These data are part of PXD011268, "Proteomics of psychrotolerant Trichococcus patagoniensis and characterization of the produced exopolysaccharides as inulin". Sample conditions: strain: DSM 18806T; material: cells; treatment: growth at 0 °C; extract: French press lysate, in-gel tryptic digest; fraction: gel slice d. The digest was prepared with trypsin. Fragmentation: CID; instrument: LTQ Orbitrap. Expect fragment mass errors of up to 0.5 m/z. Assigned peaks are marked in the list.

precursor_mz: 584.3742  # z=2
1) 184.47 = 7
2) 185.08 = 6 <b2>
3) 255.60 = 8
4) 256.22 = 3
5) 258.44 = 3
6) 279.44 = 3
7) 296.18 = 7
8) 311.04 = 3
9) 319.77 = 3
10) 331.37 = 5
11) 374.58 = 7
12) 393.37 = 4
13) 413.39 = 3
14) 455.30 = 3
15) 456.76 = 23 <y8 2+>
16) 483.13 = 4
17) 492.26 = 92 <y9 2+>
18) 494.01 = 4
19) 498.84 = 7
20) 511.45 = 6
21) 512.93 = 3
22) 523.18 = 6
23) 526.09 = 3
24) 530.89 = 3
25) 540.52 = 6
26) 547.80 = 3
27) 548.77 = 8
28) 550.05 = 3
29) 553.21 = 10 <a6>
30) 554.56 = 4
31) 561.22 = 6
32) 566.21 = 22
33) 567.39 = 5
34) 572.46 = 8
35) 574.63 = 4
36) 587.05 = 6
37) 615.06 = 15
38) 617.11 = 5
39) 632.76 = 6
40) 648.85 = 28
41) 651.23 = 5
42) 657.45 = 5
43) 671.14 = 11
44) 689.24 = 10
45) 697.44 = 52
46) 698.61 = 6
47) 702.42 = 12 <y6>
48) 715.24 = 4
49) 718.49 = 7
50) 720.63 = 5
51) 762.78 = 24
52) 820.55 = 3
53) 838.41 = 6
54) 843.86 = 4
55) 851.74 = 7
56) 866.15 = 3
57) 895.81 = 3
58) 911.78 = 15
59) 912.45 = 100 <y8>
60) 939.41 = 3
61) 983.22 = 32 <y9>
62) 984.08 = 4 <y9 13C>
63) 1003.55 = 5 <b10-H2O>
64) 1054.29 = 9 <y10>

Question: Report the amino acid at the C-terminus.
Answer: Lysine (K)

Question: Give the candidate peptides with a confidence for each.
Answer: LAAPLDLLITK (prob. 95%)